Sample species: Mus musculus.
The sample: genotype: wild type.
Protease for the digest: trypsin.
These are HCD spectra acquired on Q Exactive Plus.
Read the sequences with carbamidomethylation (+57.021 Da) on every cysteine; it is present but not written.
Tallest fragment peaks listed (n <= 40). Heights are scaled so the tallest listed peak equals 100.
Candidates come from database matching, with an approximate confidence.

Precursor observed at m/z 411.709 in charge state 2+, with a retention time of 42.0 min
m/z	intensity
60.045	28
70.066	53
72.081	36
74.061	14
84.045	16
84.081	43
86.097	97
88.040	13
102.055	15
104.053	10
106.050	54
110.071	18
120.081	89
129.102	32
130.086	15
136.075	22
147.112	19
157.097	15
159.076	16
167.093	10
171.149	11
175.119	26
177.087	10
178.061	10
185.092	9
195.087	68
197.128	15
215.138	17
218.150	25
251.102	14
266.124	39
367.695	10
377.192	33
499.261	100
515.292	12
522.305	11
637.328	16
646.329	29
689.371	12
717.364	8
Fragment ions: y1 +S at 106.050, y2 +A at 177.087, b4 at 499.261, b5 +F at 646.329, b6 +A at 717.364, y1-H2O at 88.040, y2-H2O at 159.076, a6 at 689.371, imm S at 60.045, imm L/I at 86.097, imm F at 120.081
Interpretation: RLNDFAS
Estimated probability: 0.80
Observed mass: 821.403 Da